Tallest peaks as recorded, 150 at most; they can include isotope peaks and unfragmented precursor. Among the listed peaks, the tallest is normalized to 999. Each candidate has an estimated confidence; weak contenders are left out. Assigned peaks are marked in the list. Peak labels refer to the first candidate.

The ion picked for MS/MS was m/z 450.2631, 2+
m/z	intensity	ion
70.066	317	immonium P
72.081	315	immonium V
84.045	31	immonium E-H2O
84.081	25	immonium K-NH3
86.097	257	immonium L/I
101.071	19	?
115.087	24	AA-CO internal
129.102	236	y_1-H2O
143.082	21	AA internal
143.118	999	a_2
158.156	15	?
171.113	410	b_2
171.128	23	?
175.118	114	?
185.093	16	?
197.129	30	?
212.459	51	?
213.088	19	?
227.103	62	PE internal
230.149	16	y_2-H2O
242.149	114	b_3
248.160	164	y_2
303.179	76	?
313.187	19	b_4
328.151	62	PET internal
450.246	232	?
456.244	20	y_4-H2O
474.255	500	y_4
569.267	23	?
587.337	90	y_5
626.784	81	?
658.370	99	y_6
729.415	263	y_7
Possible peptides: {"AVAALPETK": "very high, 99%"}
Modified residues: none
Elemental formula: C40H70N10O13
Theoretical neutral mass: 898.5124 Da
Precursor mass error: -0.8 ppm
Intensity explained: 85%
Bonds covered: 5 of 8
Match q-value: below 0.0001
Neutral mass: 898.512 Da
Residues the ladder does not order: A1-V2, P6-E7, T8-K9

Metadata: Sampled organism(s): Microbacterium sp. Sample details: strain: Viu2A. Protease for the digest: trypsin. Instrument used: Q Exactive HF.